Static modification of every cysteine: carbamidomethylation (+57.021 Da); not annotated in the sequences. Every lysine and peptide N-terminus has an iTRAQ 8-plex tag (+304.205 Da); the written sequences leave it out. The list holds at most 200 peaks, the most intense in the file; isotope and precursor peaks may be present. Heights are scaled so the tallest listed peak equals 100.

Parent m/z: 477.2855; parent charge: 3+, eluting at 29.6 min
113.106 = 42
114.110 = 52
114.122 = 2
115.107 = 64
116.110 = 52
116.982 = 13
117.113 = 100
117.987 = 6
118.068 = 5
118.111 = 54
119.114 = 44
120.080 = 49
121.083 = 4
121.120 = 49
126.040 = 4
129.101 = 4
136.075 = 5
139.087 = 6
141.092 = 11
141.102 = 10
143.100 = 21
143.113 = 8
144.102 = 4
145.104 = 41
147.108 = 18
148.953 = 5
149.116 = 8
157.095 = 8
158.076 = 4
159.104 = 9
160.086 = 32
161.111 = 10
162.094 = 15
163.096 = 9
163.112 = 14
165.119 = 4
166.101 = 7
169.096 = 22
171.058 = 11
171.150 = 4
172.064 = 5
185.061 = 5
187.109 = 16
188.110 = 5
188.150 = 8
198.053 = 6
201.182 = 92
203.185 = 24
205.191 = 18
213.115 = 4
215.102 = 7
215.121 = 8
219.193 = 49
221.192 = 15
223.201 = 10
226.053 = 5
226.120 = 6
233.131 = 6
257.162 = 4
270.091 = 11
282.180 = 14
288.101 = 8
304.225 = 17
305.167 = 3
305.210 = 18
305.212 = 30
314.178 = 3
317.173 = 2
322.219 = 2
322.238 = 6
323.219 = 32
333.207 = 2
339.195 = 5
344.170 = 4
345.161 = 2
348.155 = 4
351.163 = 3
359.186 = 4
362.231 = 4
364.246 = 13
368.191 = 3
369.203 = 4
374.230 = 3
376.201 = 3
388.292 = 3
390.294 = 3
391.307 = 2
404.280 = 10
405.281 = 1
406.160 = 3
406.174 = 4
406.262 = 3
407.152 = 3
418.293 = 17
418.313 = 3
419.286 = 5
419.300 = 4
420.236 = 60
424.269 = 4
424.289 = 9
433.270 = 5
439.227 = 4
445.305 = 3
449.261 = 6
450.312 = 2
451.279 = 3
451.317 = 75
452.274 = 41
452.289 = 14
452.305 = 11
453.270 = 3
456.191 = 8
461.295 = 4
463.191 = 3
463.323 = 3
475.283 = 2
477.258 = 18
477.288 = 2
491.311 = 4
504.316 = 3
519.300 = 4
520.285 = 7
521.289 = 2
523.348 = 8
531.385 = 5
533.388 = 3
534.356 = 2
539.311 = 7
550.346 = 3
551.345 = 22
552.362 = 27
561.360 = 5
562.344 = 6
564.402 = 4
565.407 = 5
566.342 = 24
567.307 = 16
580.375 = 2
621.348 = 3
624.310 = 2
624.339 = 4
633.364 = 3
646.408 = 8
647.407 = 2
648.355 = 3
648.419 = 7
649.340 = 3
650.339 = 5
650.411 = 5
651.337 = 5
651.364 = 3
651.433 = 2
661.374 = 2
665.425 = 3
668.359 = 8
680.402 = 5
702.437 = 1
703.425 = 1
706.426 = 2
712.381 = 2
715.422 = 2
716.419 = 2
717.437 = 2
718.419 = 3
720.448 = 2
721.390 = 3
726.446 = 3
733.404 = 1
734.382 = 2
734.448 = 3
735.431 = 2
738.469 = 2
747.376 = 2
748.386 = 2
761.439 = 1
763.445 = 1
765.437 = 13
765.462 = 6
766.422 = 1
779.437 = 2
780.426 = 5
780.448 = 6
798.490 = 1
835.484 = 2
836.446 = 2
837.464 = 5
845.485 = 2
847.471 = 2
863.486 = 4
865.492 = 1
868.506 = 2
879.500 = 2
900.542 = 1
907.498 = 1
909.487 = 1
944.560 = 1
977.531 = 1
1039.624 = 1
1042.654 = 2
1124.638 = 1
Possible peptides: {"FVVDVDK": "confident, 99%"}
Precursor error: -6.4 ppm; Intensity explained: 34%; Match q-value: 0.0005; Protein: 26S proteasome regulatory subunit 8 (Psmc5, P62196); Protein positions: 95-101; Protein's organism: Mus musculus; Measured neutral mass: 1428.835 Da; Stretches of unproven order: none
Marked peaks: 113.106 = tag reporter, 114.110 = tag reporter, 114.122 = tag reporter, 115.107 = tag reporter, 116.110 = tag reporter, 117.113 = tag reporter, 118.111 = tag reporter, 119.114 = tag reporter, 121.120 = tag reporter, 305.210 = cleaved tag, 333.207 = y3++, 424.289 = a1+, 451.317 = y1+, 452.274 = b1+, 477.288 = p+++, 523.348 = a2+, 551.345 = b2+, 566.342 = y2+, 650.411 = b3+, 715.422 = p++, 765.437 = b4+, 780.448 = y4+, 879.500 = y5+

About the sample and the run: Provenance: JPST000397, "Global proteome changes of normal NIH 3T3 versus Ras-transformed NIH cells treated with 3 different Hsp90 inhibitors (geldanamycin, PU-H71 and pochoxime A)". Material from Mus musculus was analysed. The sample: material: cultured fibroblast cells; time: 24 h treatment; medium: DMEM with 10% fetal bovine serum; mixed in run: normal NIH-3T3 and Ras-transformed NIH-3T3 cells treated with vehicle (DMSO), geldanamycin, PU-H71 or pochoxime A. For digestion, trypsin was used. These spectra were measured on TripleTOF 5600.